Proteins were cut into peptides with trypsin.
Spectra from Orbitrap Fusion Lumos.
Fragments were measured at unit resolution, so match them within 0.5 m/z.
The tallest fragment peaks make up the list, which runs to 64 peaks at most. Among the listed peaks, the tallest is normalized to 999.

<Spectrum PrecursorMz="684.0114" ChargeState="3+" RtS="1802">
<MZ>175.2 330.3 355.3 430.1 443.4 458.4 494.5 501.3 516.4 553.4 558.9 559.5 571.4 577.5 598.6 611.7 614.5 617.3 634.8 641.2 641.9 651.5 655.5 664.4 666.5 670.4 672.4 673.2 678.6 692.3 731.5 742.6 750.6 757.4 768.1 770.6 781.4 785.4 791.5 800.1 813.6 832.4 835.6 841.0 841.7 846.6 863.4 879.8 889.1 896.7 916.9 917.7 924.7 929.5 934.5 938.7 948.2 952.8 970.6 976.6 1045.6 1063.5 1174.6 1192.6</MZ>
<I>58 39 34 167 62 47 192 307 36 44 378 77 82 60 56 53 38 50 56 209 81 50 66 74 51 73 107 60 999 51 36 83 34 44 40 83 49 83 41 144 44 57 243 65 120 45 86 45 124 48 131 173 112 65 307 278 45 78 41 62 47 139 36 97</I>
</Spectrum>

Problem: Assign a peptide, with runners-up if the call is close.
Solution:
- EAYADRLDEESVREIVR | 99%

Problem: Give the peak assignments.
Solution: 558.9 (y9 2+), 501.3 (y12 3+), 934.5 (b8), 938.7 (b16 2+), 641.2 (y16 3+), 494.5 (y8 2+), 430.1 (y7 2+), 1063.5 (b9), 916.9 (y15-H2O 2+ or y15-NH3 2+), 889.1 (b15 2+), 841.7 (y7-NH3), 672.4 (y5), 1192.6 (b10), 655.5 (y5-NH3), 175.2 (y1), 832.4 (b14 2+), 1045.6 (b9-H2O), 768.1 (b13 2+), 1174.6 (b10-H2O), 516.4 (y4)

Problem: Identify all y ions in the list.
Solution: y1, y4, y5, y7, y8, y9, y12 and y16.

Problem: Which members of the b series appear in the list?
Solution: b8, b9, b10, b13, b14, b15 and b16.

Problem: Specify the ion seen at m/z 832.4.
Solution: At m/z 832.4: b14 2+, corresponding to the first 14 residues (EAYADRLDEESVRE), charge 2+.